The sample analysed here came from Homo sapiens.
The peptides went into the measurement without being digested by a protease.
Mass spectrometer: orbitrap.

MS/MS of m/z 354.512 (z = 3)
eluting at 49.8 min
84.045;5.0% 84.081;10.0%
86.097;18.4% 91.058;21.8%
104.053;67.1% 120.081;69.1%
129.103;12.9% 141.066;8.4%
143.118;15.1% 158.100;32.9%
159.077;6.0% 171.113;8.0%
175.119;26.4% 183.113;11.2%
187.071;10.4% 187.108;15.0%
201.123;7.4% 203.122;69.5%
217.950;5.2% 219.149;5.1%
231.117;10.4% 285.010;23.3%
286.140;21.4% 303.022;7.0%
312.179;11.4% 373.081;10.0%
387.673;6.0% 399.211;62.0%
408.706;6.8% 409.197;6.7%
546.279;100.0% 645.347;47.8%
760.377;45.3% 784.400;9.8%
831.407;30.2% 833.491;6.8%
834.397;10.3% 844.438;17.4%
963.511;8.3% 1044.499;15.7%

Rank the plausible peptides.
MVADVFSHR (prob. 0.99)

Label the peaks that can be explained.
y4: 546.279
a2: 203.122
imm. F: 120.081
imm. M: 104.053
y3: 399.211
y5: 645.347
y6: 760.377
y7: 831.407
y1: 175.119
VAD internal: 286.140
VA-CO internal: 143.118
y2: 312.179
AD internal: 187.071
b2: 231.117
VA internal: 171.113
AD-CO internal: 159.077

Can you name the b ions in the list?
b2.